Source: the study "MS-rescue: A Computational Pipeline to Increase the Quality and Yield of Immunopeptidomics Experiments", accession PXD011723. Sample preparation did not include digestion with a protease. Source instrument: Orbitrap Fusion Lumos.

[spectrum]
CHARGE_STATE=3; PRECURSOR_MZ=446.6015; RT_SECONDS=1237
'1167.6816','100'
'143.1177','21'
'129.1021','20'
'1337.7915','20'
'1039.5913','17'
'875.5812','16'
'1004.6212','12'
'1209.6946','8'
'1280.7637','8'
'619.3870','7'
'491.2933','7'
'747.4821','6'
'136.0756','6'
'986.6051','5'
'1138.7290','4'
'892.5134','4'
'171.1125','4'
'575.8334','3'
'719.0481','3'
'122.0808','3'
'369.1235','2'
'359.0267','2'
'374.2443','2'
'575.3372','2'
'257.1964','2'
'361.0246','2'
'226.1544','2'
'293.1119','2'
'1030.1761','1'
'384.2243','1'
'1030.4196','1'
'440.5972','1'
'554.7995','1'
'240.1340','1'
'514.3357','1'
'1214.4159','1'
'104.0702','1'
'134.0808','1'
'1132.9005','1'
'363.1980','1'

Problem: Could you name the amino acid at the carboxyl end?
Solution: Lysine, K.

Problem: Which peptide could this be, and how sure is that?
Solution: GLYEKKKTSRK (99%)

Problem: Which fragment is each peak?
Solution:
129.1021  y1-H2O
136.0756  imm(Y)
143.1177  a2
171.1125  b2
257.1964  internal KK
293.1119  internal YE
374.2443  y6²⁺
440.5972  precursor-H2O³⁺
491.2933  y4
514.3357  internal EKKK
575.3372  y9-H2O²⁺
575.8334  y9-NH3²⁺
619.3870  y5
747.4821  y6
875.5812  y7
986.6051  y8-H2O
1004.6212  y8
1167.6816  y9
1280.7637  y10
1337.7915  precursor